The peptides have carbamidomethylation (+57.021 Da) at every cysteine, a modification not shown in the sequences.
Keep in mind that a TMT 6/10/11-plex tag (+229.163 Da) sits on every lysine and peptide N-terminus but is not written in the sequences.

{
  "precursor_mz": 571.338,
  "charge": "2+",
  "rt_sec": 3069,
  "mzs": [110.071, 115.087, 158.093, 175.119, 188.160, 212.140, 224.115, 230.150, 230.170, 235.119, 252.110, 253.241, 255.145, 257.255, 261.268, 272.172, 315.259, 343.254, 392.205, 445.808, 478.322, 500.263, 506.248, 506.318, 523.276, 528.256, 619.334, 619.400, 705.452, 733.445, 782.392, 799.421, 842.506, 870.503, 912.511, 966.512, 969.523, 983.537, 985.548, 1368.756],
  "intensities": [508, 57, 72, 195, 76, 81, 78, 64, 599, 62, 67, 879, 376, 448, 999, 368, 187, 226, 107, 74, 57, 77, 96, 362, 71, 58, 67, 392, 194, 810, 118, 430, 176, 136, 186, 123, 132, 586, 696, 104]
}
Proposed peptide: IYINHPR
How sure: very strong
Chemical formula: C50[13C]4H85N14[15N]O12 | Calculated mass: 1140.6607 Da | Matched intensity: 56% | Bonds covered: 6 of 6 | Precursor neutral mass: 1140.661 Da
Assigned peaks: y1 = 175.119 | y2 = 272.172 | y4 = 523.276 | y6 = 799.421 | b1 = 343.254 | b2 = 506.318 | b3 = 619.400 | b4 = 733.445 | b5 = 870.503 | y1-17 = 158.093 | y2-17 = 255.145 | y3-17 = 392.205 | y4-17 = 506.248 | y5-17 = 619.334 | y6-17 = 782.392 | a1 = 315.259 | a2 = 478.322 | a4 = 705.452 | a5 = 842.506 | int NH-28 = 224.115 | int HP = 235.119 | int NH = 252.110 | int YINH = 528.256 | immonium H = 110.071 | intact tag = 230.170

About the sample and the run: The sample analysed here came from Mytilus galloprovincialis. Recorded for this sample: run type: fraction series; material: gills; mixed conditions: control, solvent control (acetone) and TDCPP 10 µg/L at 7 and 28 days; extract: high pH reversed-phase peptide fraction; fraction: fraction 6. Digestion enzyme: trypsin. The instrument was LTQ Orbitrap Elite.